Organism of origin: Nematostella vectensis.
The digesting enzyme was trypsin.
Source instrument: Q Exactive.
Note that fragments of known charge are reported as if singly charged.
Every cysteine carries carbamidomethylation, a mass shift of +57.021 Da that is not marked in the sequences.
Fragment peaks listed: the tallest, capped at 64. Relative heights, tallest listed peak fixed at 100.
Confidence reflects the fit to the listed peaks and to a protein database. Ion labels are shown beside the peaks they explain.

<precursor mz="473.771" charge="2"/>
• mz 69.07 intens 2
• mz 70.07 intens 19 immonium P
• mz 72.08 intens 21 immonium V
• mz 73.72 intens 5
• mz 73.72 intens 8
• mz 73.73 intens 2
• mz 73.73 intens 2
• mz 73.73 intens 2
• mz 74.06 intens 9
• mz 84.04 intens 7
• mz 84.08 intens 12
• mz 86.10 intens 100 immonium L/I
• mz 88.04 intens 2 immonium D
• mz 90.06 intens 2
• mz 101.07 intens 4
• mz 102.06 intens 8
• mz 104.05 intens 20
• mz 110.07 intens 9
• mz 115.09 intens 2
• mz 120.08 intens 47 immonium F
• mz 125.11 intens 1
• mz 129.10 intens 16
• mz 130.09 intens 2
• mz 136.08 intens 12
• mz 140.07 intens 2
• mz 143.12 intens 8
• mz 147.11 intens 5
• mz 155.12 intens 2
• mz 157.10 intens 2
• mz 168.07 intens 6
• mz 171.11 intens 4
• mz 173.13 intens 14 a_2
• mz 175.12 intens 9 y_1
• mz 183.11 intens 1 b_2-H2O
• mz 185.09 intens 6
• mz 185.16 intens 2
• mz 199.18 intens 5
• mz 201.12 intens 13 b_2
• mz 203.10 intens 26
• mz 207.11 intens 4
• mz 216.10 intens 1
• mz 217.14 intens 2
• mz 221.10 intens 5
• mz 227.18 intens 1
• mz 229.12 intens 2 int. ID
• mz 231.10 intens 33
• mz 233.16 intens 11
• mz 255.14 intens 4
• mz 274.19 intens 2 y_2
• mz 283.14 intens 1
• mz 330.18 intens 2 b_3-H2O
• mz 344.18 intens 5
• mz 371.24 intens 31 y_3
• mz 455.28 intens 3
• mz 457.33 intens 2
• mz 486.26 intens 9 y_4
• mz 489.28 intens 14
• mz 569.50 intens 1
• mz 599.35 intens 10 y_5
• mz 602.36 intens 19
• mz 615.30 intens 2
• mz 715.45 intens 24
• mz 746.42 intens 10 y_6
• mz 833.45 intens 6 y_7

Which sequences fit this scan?
LSFIDPVR (0.99)

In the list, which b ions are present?
b2.

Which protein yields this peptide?
FYVE zinc finger domain-containing protein (NEMVEDRAFT_v1g208190, A7S7Z7), residues 59 to 66.

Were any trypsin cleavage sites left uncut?
No missed cleavages.

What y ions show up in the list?
y1, y2, y3, y4, y5, y6 and y7.